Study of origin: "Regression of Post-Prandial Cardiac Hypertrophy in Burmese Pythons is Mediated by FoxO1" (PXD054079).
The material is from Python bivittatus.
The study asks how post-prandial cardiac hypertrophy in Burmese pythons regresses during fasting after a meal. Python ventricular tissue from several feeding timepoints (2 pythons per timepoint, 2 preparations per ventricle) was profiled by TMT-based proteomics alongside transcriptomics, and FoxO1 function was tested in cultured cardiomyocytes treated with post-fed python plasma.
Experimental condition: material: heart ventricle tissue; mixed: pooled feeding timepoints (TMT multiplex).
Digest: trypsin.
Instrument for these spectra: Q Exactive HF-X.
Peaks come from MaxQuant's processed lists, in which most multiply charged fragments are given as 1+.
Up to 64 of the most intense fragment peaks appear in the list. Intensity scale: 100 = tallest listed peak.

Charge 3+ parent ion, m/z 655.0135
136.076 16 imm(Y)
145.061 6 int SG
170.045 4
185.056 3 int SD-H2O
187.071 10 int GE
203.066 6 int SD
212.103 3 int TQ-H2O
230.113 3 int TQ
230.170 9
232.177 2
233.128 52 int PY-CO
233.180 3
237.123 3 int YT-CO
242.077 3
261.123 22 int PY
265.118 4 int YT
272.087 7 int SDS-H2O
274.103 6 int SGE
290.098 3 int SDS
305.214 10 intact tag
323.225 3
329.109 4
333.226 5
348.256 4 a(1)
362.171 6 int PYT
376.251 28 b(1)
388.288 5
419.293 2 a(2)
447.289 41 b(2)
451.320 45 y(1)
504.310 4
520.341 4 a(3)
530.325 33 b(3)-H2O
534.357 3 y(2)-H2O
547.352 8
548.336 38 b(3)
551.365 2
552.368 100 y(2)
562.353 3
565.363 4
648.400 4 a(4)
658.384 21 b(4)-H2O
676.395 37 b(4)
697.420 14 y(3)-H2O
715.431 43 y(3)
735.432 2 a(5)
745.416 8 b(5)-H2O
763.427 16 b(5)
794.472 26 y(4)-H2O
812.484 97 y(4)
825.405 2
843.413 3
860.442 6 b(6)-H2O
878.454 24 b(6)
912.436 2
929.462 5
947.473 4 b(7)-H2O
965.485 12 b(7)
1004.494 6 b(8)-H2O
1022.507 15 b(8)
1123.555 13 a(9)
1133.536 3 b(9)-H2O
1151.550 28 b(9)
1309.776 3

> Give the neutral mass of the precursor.
Neutral mass: 1962.019 Da; formula: (m/z − 1.00728) × 3.

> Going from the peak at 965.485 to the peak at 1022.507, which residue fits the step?
Observed difference: 57.022. Matching residue: glycine (G). Residue mass: 57.021.

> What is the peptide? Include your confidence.
[+304.2071]-AATQSDSGEPYTK[+304.2071]
P(correct): 0.99
Other possibilities: none found

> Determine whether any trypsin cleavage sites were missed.
No missed sites.

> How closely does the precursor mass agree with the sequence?
Error in ppm: -0.2 (calculated m/z 655.0137).

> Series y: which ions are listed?
y1, y2, y3 and y4.

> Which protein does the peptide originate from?
Short-chain specific acyl-CoA dehydrogenase, mitochondrial (ACADS, A0A9F5IRZ8), residues 297 to 309.